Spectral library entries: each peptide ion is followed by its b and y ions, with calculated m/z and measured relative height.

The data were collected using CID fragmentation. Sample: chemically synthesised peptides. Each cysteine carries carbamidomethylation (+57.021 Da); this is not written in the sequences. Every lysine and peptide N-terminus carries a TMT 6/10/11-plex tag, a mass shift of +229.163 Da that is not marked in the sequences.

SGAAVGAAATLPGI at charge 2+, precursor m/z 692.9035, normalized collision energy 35
286.176,66% = y3
399.260,5% = y4
445.261,1% = b3
500.308,2% = y5
516.298,1% = b4
571.345,5% = y6
615.366,3% = b5
642.382,7% = y7
743.425,5% = b7
770.441,2% = y9
814.462,4% = b8
885.499,5% = b9
940.546,1% = y11
986.547,9% = b10
1099.631,100% = b11

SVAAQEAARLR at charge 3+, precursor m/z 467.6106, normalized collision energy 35
175.119,32% = y1
222.656,3% = y3++
258.174,6% = y4++
288.203,17% = y2
293.693,99% = y5++
317.202,9% = b1
358.214,7% = y6++
416.271,26% = b2
422.243,8% = y7++
444.304,5% = y3
457.762,13% = y8++
487.308,84% = b3
493.281,12% = y9++
515.341,10% = y4
542.815,13% = y10++
557.314,100% = b9++
558.345,80% = b4
586.378,45% = y5
613.856,45% = b10++
686.403,29% = b5
715.421,6% = y6
815.446,29% = b6
843.480,2% = y7
886.483,3% = b7
914.517,1% = y8
957.520,1% = b8

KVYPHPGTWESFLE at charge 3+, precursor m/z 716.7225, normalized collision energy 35
261.145,3% = y2
343.752,1% = b2++
425.284,4% = b3++
473.810,4% = b4++
542.339,29% = b5++
587.428,4% = b1
590.866,3% = b6++
619.377,1% = b7++
624.288,100% = y5
669.900,2% = b8++
686.497,1% = b2
762.940,2% = b9++
827.461,13% = b10++
849.560,1% = b3
870.977,11% = b11++
944.512,33% = b12++
946.613,1% = b4
1001.054,15% = b13++
1065.489,7% = y9
1083.672,3% = b5
1202.548,2% = y10

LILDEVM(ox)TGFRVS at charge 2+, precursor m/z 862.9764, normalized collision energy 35
343.254,23% = b1
456.338,23% = b2
565.309,8% = y5
569.422,15% = b3
666.357,15% = y6
684.449,100% = b4
760.921,46% = b11++
810.455,62% = b12++
813.492,38% = b5
912.560,31% = b6
1041.503,46% = y9
1059.596,8% = b7
1156.530,15% = y10
1269.614,15% = y11
1382.698,15% = y12

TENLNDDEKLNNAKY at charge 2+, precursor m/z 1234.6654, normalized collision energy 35
460.260,3% = b2
539.339,9% = y2
574.303,7% = b3
610.376,8% = y3
654.906,1% = y7++
687.387,7% = b4
719.427,13% = y8++
724.419,12% = y4
759.396,6% = b9++
776.940,17% = y9++
801.430,12% = b5
815.938,5% = b10++
838.462,23% = y5
872.960,9% = b11++
891.475,7% = y11++
916.457,72% = b6
929.981,12% = b12++
948.017,11% = y12++
951.546,25% = y6
965.500,9% = b13++
1005.039,20% = y13++
1031.484,100% = b7
1069.560,8% = y14++
1144.129,84% = b14++
1160.527,23% = b8
1308.804,27% = y7
1437.847,71% = y8
1517.785,13% = b9
1552.874,41% = y9
1630.869,14% = b10
1667.901,12% = y10
1744.912,7% = b11
1781.943,6% = y11
1858.955,6% = b12
1895.027,2% = y12
1929.992,11% = b13

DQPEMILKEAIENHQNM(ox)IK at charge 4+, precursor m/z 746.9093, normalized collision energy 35
345.197,13% = b1
376.276,37% = y1
377.204,10% = y7+++
439.752,3% = y5++
473.256,13% = b2
489.360,30% = y2
508.281,13% = y6++
524.607,7% = y11+++
565.303,20% = y7++
636.395,13% = y3
643.692,3% = y12+++
681.387,10% = y13+++
686.366,63% = y9++
699.351,17% = b4
703.047,60% = b14+++
707.412,30% = b8++
719.082,7% = y14+++
750.438,7% = y4
762.762,7% = y15+++
771.934,33% = b9++
783.747,33% = b16+++
786.406,3% = y11++
805.776,7% = y16+++
807.452,43% = b10++
830.392,10% = b5
832.759,33% = b17+++
838.127,13% = y17+++
863.994,53% = b11++
870.454,20% = b18+++
878.497,13% = y5
880.813,10% = y18+++
928.516,100% = b12++
943.476,43% = b6
985.537,83% = b13++
1054.067,43% = b14++
1056.560,3% = b7

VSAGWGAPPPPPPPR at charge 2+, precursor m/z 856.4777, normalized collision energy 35
329.239,15% = b1
369.224,3% = y3
416.271,15% = b2
427.748,1% = y8++
466.277,15% = y4
487.308,15% = b3
544.329,23% = b4
563.330,19% = y5
660.383,73% = y6
692.362,2% = y14++
730.409,30% = b5
757.436,28% = y7
787.430,100% = b6
858.467,7% = b7
925.525,10% = y9
955.520,18% = b8
982.547,37% = y10
1052.573,6% = b9
1149.625,3% = b10
1168.626,10% = y11
1225.648,20% = y12
1246.678,2% = b11
1296.685,8% = y13
1383.717,27% = y14
1537.836,2% = b14